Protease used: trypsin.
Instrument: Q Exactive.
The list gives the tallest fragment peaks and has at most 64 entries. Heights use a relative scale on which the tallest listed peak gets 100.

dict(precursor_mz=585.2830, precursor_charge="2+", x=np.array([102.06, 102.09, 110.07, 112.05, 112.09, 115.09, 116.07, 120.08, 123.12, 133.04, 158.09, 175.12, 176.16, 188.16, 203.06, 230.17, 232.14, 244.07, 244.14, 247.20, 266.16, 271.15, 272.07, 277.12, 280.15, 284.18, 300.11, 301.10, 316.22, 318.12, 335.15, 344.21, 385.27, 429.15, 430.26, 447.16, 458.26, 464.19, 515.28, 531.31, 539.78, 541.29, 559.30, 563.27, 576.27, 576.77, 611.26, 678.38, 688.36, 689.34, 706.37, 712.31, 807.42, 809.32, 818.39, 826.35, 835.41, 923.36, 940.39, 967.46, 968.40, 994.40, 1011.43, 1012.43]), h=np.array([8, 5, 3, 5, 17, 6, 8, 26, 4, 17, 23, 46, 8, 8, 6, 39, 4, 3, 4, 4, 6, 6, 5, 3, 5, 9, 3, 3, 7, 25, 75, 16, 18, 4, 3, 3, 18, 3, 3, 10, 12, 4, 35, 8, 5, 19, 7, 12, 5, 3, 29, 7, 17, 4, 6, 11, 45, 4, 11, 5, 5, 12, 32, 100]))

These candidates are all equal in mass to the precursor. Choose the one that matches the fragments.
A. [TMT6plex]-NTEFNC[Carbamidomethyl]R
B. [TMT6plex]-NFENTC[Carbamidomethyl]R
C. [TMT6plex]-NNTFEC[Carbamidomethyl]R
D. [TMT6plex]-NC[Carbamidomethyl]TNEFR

Candidate C. Matched fragment ions of the b and y series: 5 for A, 5 for B, 11 for C and 3 for D.

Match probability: 0.99
Fragment matches: 175.12 -> y1; 335.15 -> y2; 464.19 -> y3; 611.26 -> y4; 712.31 -> y5; 826.35 -> y6; 344.21 -> b1; 458.26 -> b2; 559.30 -> b3; 706.37 -> b4; 835.41 -> b5; 158.09 -> y1-NH3; 318.12 -> y2-NH3; 447.16 -> y3-NH3; 809.32 -> y6-NH3; 541.29 -> b3-H2O; 688.36 -> b4-H2O; 689.34 -> b4-NH3; 818.39 -> b5-NH3; 316.22 -> a1; 430.26 -> a2; 531.31 -> a3; 678.38 -> a4; 807.42 -> a5; 576.27 -> prec-H2O(2+); 576.77 -> prec-NH3(2+); 277.12 -> internal FE; 102.06 -> immonium E; 112.09 -> immonium R-NH3; 120.08 -> immonium F; 133.04 -> immonium C(cam); 230.17 -> tag ion